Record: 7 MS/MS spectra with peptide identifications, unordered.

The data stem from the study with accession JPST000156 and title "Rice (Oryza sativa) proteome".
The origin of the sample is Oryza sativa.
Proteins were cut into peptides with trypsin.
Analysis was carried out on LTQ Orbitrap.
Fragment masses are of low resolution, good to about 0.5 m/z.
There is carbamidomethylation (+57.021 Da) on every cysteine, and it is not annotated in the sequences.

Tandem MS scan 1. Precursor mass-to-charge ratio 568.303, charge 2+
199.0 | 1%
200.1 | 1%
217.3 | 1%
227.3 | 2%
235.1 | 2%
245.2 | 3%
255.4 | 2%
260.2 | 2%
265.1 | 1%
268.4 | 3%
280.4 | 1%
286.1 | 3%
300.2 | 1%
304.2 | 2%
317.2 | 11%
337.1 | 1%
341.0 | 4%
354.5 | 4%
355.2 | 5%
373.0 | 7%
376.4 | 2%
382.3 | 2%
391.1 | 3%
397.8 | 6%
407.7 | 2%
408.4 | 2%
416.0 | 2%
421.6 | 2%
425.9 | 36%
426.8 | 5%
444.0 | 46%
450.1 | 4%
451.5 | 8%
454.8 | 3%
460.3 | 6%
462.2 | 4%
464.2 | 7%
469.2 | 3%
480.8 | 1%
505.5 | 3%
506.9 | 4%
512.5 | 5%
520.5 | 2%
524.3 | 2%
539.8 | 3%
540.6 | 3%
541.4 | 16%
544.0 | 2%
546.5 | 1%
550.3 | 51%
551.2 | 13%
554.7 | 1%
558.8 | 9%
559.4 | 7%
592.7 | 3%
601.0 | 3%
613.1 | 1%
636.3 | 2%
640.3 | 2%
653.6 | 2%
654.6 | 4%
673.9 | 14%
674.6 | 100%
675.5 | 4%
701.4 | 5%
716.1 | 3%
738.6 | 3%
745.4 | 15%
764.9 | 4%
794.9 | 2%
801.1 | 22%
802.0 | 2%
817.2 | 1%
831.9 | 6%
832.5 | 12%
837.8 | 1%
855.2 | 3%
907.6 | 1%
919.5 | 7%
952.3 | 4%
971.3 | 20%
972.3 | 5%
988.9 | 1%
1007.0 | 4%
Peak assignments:
260.2: y2
286.1: b3-H2O
317.2: y3
373.0: b4-H2O
391.1: b4
444.0: b5-H2O
462.2: b5
464.2: y4
541.4: b6-H2O
674.6: y6
675.5: y6 M+1
745.4: y7
832.5: y8
919.5: y9
971.3: b10-H2O
972.3: b10-H2O M+1
Best hit: ESSSAPLFGLK (99%)
Bond coverage: 7 of 10 | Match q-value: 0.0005 | Taxon: Oryza sativa | Neutral mass: 1134.591 Da

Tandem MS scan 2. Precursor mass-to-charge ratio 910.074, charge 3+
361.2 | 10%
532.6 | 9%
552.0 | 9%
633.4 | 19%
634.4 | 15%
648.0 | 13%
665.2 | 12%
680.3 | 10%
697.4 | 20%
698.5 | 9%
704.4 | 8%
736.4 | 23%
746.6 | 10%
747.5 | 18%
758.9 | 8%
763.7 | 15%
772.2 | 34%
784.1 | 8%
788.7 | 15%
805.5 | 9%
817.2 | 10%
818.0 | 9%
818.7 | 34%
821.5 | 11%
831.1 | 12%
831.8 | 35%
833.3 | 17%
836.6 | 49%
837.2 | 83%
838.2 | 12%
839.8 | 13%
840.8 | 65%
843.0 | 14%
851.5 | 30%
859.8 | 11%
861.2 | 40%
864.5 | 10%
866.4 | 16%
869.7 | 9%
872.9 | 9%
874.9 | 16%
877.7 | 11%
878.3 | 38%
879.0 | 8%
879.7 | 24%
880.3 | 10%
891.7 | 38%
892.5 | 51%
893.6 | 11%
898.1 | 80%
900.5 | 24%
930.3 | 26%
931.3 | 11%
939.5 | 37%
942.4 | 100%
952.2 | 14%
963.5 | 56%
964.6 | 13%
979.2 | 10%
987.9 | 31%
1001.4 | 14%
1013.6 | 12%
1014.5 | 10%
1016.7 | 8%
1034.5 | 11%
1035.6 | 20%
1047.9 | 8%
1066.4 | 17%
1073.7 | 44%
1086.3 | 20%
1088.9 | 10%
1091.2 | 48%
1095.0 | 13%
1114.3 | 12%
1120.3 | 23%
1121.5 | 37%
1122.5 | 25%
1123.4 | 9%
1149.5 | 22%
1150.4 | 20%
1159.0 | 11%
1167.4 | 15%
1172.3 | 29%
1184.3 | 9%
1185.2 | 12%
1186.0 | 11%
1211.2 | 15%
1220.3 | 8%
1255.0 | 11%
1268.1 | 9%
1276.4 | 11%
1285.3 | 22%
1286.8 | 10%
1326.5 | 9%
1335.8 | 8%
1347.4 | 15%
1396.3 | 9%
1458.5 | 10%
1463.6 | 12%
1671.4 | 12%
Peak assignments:
736.4: y7
831.8: b17(2+)
833.3: y17(2+) or y8-H2O
851.5: y8
939.5: b19(2+)
987.9: b20-H2O(2+)
1066.4: y10
1095.0: y21(2+)
1120.3: b11
1149.5: y11-H2O or a12
1159.0: y23(2+)
1167.4: y11
1276.4: b13
Best hit: NSPIGATCDFGGVATLTNTDPSSGTCK (99%)
Bond coverage: 8 of 26 | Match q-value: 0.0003 | Taxon: Oryza sativa | Neutral mass: 2727.200 Da

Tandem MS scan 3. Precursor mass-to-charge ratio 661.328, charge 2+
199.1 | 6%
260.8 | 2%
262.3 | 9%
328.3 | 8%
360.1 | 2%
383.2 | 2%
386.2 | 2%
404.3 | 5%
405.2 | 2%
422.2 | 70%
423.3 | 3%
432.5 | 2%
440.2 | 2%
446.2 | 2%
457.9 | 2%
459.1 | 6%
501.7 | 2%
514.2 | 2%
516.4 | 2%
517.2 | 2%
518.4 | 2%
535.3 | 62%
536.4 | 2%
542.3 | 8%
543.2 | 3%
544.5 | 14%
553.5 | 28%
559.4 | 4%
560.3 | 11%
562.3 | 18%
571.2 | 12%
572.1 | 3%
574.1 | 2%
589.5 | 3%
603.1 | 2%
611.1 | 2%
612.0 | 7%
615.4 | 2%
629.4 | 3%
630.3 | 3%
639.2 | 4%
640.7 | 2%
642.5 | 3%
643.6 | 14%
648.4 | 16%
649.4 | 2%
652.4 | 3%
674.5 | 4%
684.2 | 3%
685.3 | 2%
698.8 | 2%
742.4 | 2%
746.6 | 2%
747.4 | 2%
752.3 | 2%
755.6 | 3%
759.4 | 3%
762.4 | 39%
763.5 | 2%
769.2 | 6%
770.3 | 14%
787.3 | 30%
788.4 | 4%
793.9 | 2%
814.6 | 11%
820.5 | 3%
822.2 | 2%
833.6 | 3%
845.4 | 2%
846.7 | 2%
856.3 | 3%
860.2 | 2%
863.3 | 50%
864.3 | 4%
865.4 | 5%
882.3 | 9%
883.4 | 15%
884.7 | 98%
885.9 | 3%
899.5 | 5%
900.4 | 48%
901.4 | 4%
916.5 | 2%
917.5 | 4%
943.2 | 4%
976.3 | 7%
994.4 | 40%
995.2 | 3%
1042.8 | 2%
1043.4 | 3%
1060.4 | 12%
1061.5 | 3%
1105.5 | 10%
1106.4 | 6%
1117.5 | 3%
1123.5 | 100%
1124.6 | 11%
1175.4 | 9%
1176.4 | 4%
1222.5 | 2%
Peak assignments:
199.1: b2
262.3: y2
328.3: b3
404.3: y3-H2O
422.2: y3
423.3: y3 M+1
459.1: b4
535.3: y4
536.4: y4 M+1
542.3: b5-H2O
543.2: b5-H2O M+1
553.5: y9-H2O(2+)
560.3: b5
562.3: y9(2+)
612.0: y10(2+)
648.4: y5
649.4: y5 M+1
652.4: precursor-H2O(2+)
674.5: b6
759.4: a7
762.4: y6
763.5: y6 M+1
770.3: b7-NH3
787.3: b7
788.4: b7 M+1
863.3: y7
864.3: y7 M+1
882.3: b8-H2O
883.4: b8-NH3
900.4: b8
901.4: b8 M+1
976.3: y8-H2O
994.4: y8
995.2: y8 M+1
1043.4: b9-NH3
1060.4: b9
1061.5: b9 M+1
1105.5: y9-H2O
1123.5: y9
1124.6: y9 M+1
1175.4: b10
1176.4: b10 M+1
Best hit: VVEMTNILCDK (99%)
Bond coverage: 10 of 10 | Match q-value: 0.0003 | Neutral mass: 1320.641 Da

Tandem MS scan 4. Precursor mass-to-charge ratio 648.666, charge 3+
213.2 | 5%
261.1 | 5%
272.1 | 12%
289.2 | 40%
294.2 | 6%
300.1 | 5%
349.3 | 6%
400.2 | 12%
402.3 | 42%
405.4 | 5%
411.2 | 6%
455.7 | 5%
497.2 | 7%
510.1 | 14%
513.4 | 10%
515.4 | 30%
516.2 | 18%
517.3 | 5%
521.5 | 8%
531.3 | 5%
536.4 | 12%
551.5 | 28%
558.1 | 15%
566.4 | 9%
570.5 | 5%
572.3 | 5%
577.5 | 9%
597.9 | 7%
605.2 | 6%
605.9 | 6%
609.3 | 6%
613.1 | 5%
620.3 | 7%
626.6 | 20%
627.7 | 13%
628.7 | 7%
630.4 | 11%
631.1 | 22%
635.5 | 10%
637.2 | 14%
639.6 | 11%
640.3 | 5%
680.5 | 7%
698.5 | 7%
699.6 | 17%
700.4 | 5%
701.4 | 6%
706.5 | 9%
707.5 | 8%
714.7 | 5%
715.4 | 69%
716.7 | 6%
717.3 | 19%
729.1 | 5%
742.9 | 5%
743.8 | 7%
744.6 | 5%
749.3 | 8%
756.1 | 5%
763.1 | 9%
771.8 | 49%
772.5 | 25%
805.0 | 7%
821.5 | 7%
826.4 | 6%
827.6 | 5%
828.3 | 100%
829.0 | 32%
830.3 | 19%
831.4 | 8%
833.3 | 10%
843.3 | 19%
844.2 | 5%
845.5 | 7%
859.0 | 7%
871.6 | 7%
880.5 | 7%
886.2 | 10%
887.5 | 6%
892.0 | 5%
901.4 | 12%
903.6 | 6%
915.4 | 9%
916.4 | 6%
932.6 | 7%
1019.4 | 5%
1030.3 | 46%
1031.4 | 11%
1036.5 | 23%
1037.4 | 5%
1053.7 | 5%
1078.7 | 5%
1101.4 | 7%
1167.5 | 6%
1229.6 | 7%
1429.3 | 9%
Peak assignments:
272.1: y2-NH3
289.2: y2
402.3: y3
513.4: y9-H2O(2+) or b6-H2O
515.4: y4
531.3: b6
551.5: b12(2+)
558.1: y10(2+)
706.5: b15-H2O(2+)
715.4: y6
717.3: b8
742.9: y14(2+)
763.1: b16-H2O(2+)
771.8: b16(2+)
826.4: y7-NH3
828.3: b17(2+)
830.3: b9
831.4: b9 M+1
880.5: y17(2+)
901.4: b10
1030.3: b11
1031.4: b11 M+1
1101.4: b12
1229.6: b13
Best hit: LAGMSAGEIAEAQAEILNR (99%)
Bond coverage: 12 of 18 | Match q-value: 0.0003 | Neutral mass: 1942.976 Da

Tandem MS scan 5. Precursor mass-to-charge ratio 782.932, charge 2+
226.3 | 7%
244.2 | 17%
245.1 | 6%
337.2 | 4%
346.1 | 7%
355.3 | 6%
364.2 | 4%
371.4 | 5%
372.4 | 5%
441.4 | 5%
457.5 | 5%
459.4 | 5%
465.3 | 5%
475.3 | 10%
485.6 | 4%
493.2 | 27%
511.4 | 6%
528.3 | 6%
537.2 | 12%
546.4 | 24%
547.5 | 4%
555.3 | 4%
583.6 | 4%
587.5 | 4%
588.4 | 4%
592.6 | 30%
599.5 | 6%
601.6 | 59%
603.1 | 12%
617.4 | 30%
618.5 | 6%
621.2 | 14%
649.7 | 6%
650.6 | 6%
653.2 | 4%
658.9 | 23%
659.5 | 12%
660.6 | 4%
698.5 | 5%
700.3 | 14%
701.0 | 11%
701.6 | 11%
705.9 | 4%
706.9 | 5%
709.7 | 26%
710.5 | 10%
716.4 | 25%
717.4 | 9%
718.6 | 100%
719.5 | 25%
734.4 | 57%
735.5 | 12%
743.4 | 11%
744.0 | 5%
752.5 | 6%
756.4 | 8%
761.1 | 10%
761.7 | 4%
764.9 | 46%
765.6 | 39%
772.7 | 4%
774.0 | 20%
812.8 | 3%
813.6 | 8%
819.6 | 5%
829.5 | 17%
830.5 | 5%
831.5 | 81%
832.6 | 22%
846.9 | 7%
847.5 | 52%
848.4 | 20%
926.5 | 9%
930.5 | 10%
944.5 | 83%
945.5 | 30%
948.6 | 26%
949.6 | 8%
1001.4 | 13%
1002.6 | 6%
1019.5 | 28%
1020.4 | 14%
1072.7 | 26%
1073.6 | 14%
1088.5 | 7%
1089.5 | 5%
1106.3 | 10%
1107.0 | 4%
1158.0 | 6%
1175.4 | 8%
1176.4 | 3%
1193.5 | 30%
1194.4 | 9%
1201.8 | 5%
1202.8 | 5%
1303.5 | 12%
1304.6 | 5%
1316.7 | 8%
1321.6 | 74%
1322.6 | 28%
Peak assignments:
244.2: y2
346.1: b3-H2O
355.3: y3-NH3
364.2: b3
372.4: y3
459.4: y4
465.3: a4
475.3: b4-H2O
493.2: b4
546.4: y5
547.5: y5 M+1
592.6: y11-H2O(2+)
599.5: y6-H2O
601.6: y11(2+)
603.1: b5-H2O
617.4: y6
618.5: y6 M+1
621.2: b5
658.9: y12(2+)
700.3: y7-H2O or y13-H2O(2+)
716.4: b6-H2O
718.6: y7
719.5: y7 M+1
734.4: b6
735.5: b6 M+1
774.0: precursor-H2O(2+)
813.6: y8-H2O
829.5: b7-H2O
831.5: y8
832.6: y8 M+1
847.5: b7
848.4: b7 M+1
926.5: y9-H2O
930.5: b8-H2O
944.5: y9
945.5: y9 M+1
948.6: b8
949.6: b8 M+1
1001.4: b9-H2O
1019.5: b9
1020.4: b9 M+1
1072.7: y10
1073.6: y10 M+1
1088.5: b10-H2O
1193.5: b11
1194.4: b11 M+1
1201.8: y11
1303.5: b12-H2O
1316.7: y12
1321.6: b12
1322.6: b12 M+1
Best hit: FTDEKLLTASSKPK (99%)
Bond coverage: 11 of 13 | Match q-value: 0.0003 | Neutral mass: 1563.849 Da

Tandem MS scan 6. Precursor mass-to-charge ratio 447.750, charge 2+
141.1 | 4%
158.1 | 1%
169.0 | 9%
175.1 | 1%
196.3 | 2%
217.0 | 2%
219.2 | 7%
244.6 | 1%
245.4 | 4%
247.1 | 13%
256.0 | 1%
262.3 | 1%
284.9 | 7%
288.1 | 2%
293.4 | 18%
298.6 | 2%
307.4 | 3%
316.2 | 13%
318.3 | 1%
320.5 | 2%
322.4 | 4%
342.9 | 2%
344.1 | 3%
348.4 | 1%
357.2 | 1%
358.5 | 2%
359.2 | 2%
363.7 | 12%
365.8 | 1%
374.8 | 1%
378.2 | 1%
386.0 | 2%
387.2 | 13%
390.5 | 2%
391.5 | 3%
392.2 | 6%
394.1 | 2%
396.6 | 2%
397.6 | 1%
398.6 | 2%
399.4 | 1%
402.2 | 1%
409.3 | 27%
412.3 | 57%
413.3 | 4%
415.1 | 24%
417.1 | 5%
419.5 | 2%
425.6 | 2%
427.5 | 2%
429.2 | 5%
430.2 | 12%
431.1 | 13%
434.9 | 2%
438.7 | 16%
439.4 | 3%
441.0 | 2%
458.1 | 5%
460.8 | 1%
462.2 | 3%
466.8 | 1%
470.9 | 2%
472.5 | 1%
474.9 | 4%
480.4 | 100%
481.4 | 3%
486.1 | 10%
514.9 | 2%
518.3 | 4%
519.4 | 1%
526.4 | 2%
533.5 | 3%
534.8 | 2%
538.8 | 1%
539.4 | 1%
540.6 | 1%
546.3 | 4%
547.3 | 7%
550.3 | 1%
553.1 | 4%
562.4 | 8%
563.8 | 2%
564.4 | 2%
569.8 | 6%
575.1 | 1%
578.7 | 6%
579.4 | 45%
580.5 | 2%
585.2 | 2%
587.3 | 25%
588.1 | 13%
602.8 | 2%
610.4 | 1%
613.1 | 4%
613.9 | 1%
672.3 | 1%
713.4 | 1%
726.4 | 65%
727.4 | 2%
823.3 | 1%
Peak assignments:
141.1: a2
169.0: b2
288.1: a3
316.2: b3
322.4: y2
363.7: y6(2+)
392.2: y3-NH3
409.3: y3
412.3: y7(2+)
415.1: b4
438.7: precursor-H2O(2+)
462.2: y4-H2O
480.4: y4
481.4: y4 M+1
486.1: b5
562.4: y5-NH3
579.4: y5
580.5: y5 M+1
726.4: y6
727.4: y6 M+1
Best hit: APFVASFR (99%)
Bond coverage: 6 of 7 | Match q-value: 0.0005 | Taxon: Oryza sativa | Neutral mass: 893.485 Da

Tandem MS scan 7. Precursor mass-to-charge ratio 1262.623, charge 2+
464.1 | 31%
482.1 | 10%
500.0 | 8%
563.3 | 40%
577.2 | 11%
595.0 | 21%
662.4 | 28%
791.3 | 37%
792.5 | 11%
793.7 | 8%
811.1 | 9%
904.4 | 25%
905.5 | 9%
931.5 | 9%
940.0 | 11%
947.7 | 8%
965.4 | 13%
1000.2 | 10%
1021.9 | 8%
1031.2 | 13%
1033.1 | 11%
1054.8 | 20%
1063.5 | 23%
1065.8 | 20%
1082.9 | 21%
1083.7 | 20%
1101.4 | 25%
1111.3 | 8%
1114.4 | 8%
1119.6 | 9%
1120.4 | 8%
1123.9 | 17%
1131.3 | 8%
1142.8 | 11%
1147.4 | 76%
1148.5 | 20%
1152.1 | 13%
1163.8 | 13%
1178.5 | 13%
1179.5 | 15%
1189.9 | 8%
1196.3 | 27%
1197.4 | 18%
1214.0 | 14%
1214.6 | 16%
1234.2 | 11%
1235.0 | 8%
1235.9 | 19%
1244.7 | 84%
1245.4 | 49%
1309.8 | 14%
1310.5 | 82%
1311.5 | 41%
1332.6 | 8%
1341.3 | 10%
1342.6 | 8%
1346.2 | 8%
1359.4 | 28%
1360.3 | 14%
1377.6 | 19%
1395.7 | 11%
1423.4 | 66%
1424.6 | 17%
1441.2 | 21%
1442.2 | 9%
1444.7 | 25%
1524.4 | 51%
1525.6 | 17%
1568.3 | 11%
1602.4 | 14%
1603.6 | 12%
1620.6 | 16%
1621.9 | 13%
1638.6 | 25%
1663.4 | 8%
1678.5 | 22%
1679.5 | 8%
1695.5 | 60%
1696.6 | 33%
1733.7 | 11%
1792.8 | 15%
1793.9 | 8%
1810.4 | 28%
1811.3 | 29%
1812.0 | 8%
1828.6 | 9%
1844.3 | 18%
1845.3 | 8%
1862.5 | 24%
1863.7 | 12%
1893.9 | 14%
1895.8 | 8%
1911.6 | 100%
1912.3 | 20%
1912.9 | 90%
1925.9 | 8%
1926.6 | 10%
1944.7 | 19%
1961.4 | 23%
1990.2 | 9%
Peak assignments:
464.1: y4
482.1: b5-H2O
500.0: b5
563.3: y5
662.4: y6
791.3: y7
904.4: y8
905.5: y8 M+1
1000.2: b10
1063.5: y19(2+)
1101.4: b11
1147.4: y10
1148.5: y10 M+1
1196.3: b12-H2O
1197.4: b12-H2O M+1
1214.6: b12
1310.5: y11
1311.5: y11 M+1
1359.4: b13-H2O
1360.3: b13-H2O M+1
1377.6: b13
1423.4: y12
1524.4: y13
1525.6: y13 M+1
1620.6: b15
1638.6: y14
1695.5: y15
1696.6: y15 M+1
1733.7: b16
1911.6: y17
1944.7: b18-NH3
Best hit: EGVITITDGNTLYNELEVVEGMK (99%)
Bond coverage: 14 of 22 | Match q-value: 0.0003 | Taxon: Oryza sativa | Neutral mass: 2523.231 Da